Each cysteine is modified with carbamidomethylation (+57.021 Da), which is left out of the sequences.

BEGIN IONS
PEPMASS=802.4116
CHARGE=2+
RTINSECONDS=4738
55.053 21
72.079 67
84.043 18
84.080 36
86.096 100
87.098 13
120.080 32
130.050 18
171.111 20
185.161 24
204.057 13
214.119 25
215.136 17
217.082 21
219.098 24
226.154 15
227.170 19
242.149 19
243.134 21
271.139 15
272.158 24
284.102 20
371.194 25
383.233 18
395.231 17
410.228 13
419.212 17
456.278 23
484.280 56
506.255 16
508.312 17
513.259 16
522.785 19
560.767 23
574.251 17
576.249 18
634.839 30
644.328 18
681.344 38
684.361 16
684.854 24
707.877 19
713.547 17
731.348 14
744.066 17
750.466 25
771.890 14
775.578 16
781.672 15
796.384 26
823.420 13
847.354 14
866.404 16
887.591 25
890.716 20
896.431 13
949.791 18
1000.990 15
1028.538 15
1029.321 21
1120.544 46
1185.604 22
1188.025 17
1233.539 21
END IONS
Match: no reliable match

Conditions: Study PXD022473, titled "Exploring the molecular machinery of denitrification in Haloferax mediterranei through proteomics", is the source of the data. The sample material stems from Haloferax mediterranei ATCC 33500. The sample: strain: R-4 (ATCC 33500); material: membrane fraction (detergent micelles); genotype: wild type; treatment: anaerobic with 50 mM nitrate (denitrifying); time: 6 days anaerobic incubation; medium: 20% salt water with 0.5% yeast extract; extract: Triton X-100 solubilised membrane proteins; method: reversed-phase peptide LC, positive ESI QTOF, Auto MS/MS. The digest was prepared with trypsin. Fragmentation by CID.